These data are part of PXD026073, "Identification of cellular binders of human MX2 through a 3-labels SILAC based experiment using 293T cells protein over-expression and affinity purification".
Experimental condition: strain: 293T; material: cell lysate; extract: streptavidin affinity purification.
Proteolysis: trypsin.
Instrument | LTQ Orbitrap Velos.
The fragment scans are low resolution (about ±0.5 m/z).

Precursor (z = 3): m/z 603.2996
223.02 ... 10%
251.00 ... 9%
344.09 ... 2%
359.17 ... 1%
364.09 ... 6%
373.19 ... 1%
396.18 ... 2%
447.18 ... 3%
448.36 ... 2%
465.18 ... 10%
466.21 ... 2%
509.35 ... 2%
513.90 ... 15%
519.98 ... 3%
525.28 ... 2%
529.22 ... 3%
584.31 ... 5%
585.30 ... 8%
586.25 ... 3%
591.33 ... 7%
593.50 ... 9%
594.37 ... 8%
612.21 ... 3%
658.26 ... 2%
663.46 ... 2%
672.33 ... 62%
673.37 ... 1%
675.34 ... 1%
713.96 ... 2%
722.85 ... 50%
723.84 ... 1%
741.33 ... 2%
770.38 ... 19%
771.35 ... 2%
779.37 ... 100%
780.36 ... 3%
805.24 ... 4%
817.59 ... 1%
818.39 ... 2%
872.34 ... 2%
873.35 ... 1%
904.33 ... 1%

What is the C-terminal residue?
R (arginine).

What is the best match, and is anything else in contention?
SYLTPVR(+6)DEESESQR(+6), 99%

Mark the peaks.
223.02	a2
251.00	b2
364.09	b3
447.18	b4-H2O
465.18	b4
466.21	b4 isotope
513.90	y13-H2O^3+
519.98	y13^3+
612.21	y5
672.33	y11^2+
722.85	y12^2+
770.38	y13-H2O^2+
779.37	y13^2+

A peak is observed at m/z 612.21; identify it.
The ion observed at m/z 612.21 is y5. It represents the last 5 residues (SESQR), charge 1+.

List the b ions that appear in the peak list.
b2, b3 and b4.

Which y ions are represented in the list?
y5, y11, y12 and y13.

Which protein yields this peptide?
Protein phosphatase 1 regulatory subunit 12A (PPP1R12A, O14974), residues 668 to 682.